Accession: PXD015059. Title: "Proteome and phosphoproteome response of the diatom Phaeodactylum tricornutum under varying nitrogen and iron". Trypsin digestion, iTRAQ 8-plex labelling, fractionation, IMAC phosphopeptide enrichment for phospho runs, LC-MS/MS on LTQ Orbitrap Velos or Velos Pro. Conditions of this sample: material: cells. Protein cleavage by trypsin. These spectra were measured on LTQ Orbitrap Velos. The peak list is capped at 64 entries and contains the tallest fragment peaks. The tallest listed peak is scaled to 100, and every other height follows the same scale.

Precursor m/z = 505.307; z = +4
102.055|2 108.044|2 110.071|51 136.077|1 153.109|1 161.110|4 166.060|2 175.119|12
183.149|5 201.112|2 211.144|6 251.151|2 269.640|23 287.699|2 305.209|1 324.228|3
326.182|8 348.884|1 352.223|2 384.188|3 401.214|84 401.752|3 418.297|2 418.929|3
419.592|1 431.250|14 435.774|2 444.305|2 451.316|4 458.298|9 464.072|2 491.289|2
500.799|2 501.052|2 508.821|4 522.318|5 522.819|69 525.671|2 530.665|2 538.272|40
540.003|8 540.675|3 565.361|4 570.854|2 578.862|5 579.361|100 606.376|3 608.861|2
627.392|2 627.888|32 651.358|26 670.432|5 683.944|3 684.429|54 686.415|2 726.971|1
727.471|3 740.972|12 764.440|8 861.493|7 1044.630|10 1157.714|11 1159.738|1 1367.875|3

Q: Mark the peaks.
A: y1 175.119; y3 401.214; y3++ 201.112; y4 538.272; y4++ 269.640; y5 651.358; y5++ 326.182; y6 764.440; y7 861.493; y7++ 431.250; y10++ 608.861; b1 418.297; b2++ 287.699; b3++ 352.223; b4++ 401.752; b5++ 458.298; b6 1044.630; b6++ 522.819; b7 1157.714; b7++ 579.361; b8++ 627.888; b9++ 684.429; b10++ 740.972; b11+++ 540.003; y3-NH3 384.188; b3-NH3 686.415; b7-NH3++ 570.854; parent-H2O++++ 500.799; parent-NH3++++ 501.052; int. LP-CO 183.149; int. LP 211.144; int. LH 251.151; int. LPL 324.228; imm E 102.055; imm H 110.071

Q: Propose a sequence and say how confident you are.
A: (+304.21)-LREVLELPLLHPER, 0.99

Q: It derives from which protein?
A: AAA+ ATPase domain-containing protein (PHATR_28219, B5Y3S3), residues 200 to 213.

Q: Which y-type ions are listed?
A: y1, y3, y4, y5, y6, y7 and y10.

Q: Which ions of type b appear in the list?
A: b1, b2, b3, b4, b5, b6, b7, b8, b9, b10 and b11.